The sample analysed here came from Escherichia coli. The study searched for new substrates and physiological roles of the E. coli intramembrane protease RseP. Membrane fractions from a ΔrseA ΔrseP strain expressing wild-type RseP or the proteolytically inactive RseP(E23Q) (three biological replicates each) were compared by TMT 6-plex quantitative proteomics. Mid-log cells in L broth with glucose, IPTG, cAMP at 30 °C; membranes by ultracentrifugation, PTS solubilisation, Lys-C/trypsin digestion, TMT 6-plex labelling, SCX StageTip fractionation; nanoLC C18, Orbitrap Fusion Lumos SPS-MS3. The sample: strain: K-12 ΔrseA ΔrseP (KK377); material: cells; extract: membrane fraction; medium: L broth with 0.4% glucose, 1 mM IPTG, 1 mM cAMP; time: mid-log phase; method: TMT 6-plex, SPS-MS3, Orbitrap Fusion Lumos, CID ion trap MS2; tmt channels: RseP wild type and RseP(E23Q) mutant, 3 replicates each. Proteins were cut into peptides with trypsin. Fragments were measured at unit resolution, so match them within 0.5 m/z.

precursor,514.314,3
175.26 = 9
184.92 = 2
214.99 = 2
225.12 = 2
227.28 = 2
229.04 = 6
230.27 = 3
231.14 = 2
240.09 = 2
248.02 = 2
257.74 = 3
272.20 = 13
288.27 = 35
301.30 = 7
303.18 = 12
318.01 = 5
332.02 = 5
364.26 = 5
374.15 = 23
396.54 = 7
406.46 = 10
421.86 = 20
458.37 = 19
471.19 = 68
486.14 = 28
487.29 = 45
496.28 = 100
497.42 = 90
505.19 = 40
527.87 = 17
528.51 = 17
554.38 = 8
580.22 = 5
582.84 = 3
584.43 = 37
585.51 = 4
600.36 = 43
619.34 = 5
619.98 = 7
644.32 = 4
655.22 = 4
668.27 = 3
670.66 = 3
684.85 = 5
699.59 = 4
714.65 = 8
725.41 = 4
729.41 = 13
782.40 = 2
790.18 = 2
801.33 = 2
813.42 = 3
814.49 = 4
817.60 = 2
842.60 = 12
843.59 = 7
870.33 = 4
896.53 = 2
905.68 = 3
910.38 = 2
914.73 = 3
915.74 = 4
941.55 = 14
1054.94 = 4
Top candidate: [TMT6plex]-LEQELVLLAQR 99%
Elemental formula: C66[13C]4H122N17[15N]O20
Theoretical neutral mass: 1539.9187 Da
Intensity explained: 40%
Species: Escherichia coli
Observed mass: 1539.920 Da
Stretches of unproven order: L1-E4, V6-L7
Labelled peaks: 175.26 y1 | 303.18 y2 | 374.15 y3 | 421.86 b5^2+ | 471.19 b6^2+ or y8^2+ | 487.29 y4 | 527.87 b7^2+ | 584.43 b8^2+ | 600.36 y5 or b3 | 619.98 b9^2+ | 699.59 y6 | 729.41 b4 | 842.60 b5 | 843.59 b5 isotope | 941.55 y8 or b6